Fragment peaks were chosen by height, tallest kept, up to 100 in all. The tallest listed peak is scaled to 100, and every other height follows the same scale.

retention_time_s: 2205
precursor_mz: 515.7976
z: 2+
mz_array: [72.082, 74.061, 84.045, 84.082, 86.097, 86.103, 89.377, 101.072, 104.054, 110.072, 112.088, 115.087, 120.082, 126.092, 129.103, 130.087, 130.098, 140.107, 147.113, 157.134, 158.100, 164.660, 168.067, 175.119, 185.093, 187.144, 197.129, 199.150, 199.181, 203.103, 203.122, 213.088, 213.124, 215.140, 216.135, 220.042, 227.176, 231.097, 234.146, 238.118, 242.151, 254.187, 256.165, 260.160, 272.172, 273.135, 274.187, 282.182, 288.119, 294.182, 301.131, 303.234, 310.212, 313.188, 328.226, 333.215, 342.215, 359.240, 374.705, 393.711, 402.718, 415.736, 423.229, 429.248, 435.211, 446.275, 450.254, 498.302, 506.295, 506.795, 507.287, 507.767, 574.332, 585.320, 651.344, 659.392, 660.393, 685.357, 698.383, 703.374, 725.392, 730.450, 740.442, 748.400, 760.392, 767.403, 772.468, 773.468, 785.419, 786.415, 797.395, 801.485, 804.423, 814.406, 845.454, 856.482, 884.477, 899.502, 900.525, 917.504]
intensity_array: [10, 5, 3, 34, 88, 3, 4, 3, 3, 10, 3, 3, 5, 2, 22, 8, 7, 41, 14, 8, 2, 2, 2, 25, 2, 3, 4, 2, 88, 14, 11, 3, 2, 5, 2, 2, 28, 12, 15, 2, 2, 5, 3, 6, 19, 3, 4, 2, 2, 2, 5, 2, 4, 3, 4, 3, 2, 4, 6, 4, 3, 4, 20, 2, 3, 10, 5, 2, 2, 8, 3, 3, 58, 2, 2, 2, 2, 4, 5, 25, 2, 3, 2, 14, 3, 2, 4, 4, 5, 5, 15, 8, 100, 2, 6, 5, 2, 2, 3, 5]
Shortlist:
- LITEGASK[+56.0262]R, probability 0.90
Formula: C44H79N13O15
Calculated monoisotopic mass: 1029.5819 Da
Cleavages seen: 7 of 8
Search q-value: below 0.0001
Precursor neutral mass: 1029.581 Da
Peaks accounted for: y1 175.12, y2 359.24, y3 446.28, y5 574.33, y6 703.37, y7 804.42, y7^2+ 402.72, y8 917.50, b2 227.18, b3 328.23, b6 585.32, b8 856.48, y2-NH3 342.22, y3-NH3 429.25, y6-H2O 685.36, y7-H2O 786.42, y7-H2O^2+ 393.71, y8-H2O 899.50, y8-H2O^2+ 450.25, b3-H2O 310.21, a2 199.18, precursor-H2O^2+ 506.80, precursor-NH3^2+ 507.29, int(IT-CO) 187.14, int(IT-H2O) 197.13, int(TE-CO) 203.10, int(TE-H2O) 213.09, int(IT) 215.14, int(TE) 231.10, int(TEG) 288.12, T immonium 74.06, E-H2O immonium 84.05, L/I immonium 86.10, R-NH3 immonium 112.09

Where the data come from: The origin of the sample is Homo sapiens. The sample: strain: U2OS; material: cells (histone gel bands from total extract). Cleavage enzyme: trypsin. Fragmentation by HCD; spectra measured on Q Exactive HF.